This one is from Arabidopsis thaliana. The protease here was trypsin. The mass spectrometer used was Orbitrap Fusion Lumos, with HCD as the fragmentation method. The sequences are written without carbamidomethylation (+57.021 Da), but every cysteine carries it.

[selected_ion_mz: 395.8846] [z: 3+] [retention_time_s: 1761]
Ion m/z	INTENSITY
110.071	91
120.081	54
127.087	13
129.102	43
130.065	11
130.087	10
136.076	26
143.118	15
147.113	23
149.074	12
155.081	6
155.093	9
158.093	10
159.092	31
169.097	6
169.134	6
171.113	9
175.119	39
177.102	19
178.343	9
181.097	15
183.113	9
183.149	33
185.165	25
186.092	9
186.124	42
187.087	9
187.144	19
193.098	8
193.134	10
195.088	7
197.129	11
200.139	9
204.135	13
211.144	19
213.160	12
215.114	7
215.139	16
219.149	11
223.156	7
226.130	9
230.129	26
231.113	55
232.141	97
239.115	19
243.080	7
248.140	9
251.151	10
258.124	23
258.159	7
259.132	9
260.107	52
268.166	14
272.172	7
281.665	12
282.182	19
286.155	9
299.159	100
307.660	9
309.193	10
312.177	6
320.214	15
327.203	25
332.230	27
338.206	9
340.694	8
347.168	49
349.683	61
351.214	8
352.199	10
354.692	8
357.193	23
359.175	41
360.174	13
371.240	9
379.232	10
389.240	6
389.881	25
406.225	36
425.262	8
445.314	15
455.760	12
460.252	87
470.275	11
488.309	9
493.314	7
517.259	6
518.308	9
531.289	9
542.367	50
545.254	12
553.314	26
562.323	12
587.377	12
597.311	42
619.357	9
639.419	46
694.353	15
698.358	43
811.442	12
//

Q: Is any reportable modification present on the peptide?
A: No, there is none to report.

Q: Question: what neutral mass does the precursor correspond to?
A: 1184.632 Da [(m/z − 1.00728) × 3].

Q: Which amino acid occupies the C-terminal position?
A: Arginine (R)

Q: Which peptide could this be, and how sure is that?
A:
  QFVLTHLDGR (prob. 0.99)

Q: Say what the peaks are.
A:
110.071: immonium H
120.081: immonium F
158.093: y1-NH3+
175.119: y1+
185.165: int(VL-CO)
187.144: int(LT-CO)
197.129: int(LT-H2O)
213.160: int(VL)
215.114: y2-NH3+
215.139: int(LT)
223.156: int(HL-CO)
232.141: y2+
239.115: int(TH)
248.140: a2+
251.151: int(HL)
258.124: b2-H2O+
299.159: y5++
347.168: y3+
349.683: y6++
352.199: int(LTH)
354.692: b6-H2O++
357.193: b3-H2O+
389.881: prec-H2O+++
406.225: y7++
455.760: y8++
460.252: y4+
470.275: b4-H2O+
597.311: y5+
698.358: y6+
811.442: y7+